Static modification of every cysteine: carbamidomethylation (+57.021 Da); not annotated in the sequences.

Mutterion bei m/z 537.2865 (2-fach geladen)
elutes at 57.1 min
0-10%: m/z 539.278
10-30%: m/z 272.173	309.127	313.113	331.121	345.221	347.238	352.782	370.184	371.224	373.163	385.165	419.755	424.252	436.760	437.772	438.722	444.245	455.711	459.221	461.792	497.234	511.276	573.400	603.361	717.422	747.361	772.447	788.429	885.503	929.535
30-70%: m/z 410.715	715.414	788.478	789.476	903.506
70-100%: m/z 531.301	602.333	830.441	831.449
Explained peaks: y3 +AVR (345.221); y4 +W (531.301); y5 +A (602.333); y6 +L (715.414); y7 +D (830.441); y7 M+1 (831.449)
Rank 1: GSVDLAWAVR (99%)
Mods: none; Elemental formula: C48H76N14O14; Theoretical neutral mass: 1072.5665 Da; Backbone bonds with an ion: 5 of 9; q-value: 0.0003; Organism: Bos taurus; Residues the ladder does not order: G1-V3, A8-R10

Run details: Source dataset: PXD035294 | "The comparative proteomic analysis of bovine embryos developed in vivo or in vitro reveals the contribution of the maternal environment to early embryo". Derived from Bos taurus. Cleavage enzyme: trypsin. Mass spectrometer: timsTOF.